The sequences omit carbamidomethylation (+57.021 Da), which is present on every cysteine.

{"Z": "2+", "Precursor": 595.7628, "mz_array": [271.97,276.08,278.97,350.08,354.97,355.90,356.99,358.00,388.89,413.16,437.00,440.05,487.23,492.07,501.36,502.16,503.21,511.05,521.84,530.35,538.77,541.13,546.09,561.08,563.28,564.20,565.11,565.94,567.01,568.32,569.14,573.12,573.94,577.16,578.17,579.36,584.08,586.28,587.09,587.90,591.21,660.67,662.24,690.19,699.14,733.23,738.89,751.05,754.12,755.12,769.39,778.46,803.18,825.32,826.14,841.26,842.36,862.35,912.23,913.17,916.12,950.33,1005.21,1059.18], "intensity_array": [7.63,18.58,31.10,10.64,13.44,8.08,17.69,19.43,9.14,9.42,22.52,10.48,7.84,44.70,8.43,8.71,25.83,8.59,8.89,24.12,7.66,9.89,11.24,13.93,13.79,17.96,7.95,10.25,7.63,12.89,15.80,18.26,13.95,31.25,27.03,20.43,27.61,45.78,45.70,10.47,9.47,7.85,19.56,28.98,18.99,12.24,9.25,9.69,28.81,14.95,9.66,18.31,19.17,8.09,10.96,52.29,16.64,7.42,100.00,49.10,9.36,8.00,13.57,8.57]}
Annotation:
276.08	y2
492.07	y4
591.21	y5
754.12	y6
841.26	y7
912.23	y8
530.35	y9^2
278.97	b2
350.08	b3
437.00	b4
699.14	b6
573.12	y5-H2O
586.28	parent-H2O^2
755.12	y6 M+1
842.36	y7 M+1
913.17	y8 M+1
Assignment: MM[+15.9949]ASYVSETR
Estimated confidence: fair, 70%
Alternatives: M[+15.9949]MASYVSETR - speculative, 30%
Localization is not certain.
Taxon: Ceratopteris richardii

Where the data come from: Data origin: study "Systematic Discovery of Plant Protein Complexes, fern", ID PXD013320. Sample source (organism): Ceratopteris richardii. The sample: run type: fraction series; material: frond extract; extract: native extract, size exclusion chromatography. The proteins had been digested by trypsin. Spectra were acquired on Orbitrap Fusion. The fragment scans are low resolution (about ±0.5 m/z).